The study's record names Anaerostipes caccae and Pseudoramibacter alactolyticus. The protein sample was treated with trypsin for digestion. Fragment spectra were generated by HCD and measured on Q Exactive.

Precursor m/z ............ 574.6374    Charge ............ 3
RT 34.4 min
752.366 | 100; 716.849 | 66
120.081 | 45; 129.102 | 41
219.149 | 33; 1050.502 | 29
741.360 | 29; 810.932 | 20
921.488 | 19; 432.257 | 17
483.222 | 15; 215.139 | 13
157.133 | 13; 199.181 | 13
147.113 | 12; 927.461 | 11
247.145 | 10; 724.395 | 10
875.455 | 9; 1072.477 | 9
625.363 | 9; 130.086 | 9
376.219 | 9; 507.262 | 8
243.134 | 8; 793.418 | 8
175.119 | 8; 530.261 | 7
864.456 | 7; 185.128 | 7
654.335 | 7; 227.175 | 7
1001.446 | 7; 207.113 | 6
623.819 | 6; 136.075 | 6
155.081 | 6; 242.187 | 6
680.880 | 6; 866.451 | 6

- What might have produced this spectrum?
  {"KIPGVNDASVSFMTQK": "high, 99%"}

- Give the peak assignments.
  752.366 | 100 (unassigned); 716.849 | 66 (unassigned)
120.081 | 45 (imm. F); 129.102 | 41 (y1-H2O)
219.149 | 33 (unassigned); 1050.502 | 29 (unassigned)
741.360 | 29 (y6); 810.932 | 20 (unassigned)
921.488 | 19 (unassigned); 432.257 | 17 (unassigned)
483.222 | 15 (internal PGVND); 215.139 | 13 (unassigned)
157.133 | 13 (unassigned); 199.181 | 13 (unassigned)
147.113 | 12 (y1); 927.461 | 11 (y8)
247.145 | 10 (unassigned); 724.395 | 10 (b7)
875.455 | 9 (unassigned); 1072.477 | 9 (unassigned)
625.363 | 9 (unassigned); 130.086 | 9 (y1-NH3)
376.219 | 9 (y3); 507.262 | 8 (y4)
243.134 | 8 (unassigned); 793.418 | 8 (unassigned)
175.119 | 8 (unassigned); 530.261 | 7 (unassigned)
864.456 | 7 (b9-H2O); 185.128 | 7 (unassigned)
654.335 | 7 (y5); 227.175 | 7 (unassigned)
1001.446 | 7 (unassigned); 207.113 | 6 (unassigned)
623.819 | 6 (unassigned); 136.075 | 6 (unassigned)
155.081 | 6 (unassigned); 242.187 | 6 (b2)
680.880 | 6 (unassigned); 866.451 | 6 (unassigned)

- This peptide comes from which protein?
  Heavy metal-associated domain protein (ANACAC_01587, B0MDE4, Anaerostipes caccae), residues 25 to 40.

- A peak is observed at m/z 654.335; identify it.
  m/z 654.335 = y5; the last 5 residues (FMTQK), charge 1+.